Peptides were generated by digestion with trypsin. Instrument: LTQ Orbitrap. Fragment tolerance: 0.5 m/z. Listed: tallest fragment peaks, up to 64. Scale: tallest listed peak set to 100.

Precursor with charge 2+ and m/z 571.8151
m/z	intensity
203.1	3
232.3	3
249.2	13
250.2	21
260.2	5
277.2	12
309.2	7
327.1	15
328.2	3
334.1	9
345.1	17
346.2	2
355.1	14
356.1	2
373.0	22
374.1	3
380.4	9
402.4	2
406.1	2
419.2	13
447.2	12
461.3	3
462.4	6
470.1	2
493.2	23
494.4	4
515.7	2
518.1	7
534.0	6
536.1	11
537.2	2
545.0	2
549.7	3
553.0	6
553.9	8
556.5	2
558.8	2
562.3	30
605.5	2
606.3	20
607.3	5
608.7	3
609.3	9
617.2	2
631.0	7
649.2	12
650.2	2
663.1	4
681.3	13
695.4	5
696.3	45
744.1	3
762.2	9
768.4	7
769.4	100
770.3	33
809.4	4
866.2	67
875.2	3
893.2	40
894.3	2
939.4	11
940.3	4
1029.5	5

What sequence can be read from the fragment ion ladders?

Charge 2+ and m/z 571.8151 put the neutral mass of the precursor at 1141.616 Da.

y series, read from the C-terminus, starting from water plus a proton (19.018):
y2 250.2: +231.2 = perhaps A + C(+57.02) (order unknown)
y4 462.4: +212.2 = perhaps D + P, or L/I + V (order unknown)
y5 609.3: +146.9 = F
y6 696.3: +87.0 = S
y7 809.4: +113.1 = L/I
y8 866.2: +56.8 = G
y9 1029.5: +163.3 = Y
From the last y ion to the whole peptide (MH+): 113.1 = L/I

b series, N-terminal end first, starting from the mass of a proton (1.007):
b2 277.2: +276.2 = perhaps E + F, or E + M(+15.99), or L/I + Y (order unknown)
b3 334.1: +56.9 = G
b4 447.2: +113.1 = L/I
b6 681.3: +234.1 = perhaps A + Y, or F + S, or H + P, or M(+15.99) + S (order unknown)
b8 893.2: +211.9 = perhaps D + P, or L/I + V (order unknown)
MH+ - H2O - last b ion: 231.4 = perhaps A + C(+57.02) (order unknown)

The steps fix LYGLSF[211.9 Da][231.2 Da], where a mass stands for residues that they leave open. Any L could be I.

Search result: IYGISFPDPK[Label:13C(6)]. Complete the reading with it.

Gap 211.9 -> PD (212.080)
Gap 231.2 -> PK[Label:13C(6)] (231.168)
Peptide mass: 1141.611 Da (calculated).

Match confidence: secure, 99%
Explained peaks: 249.2 a(2); 250.2 y(2); 277.2 b(2); 334.1 b(3); 419.2 a(4); 447.2 b(4); 462.4 y(4); 562.3 precursor-H2O(2+); 609.3 y(5); 681.3 b(6); 696.3 y(6); 809.4 y(7); 866.2 y(8); 893.2 b(8); 894.3 b(8) 13C; 1029.5 y(9)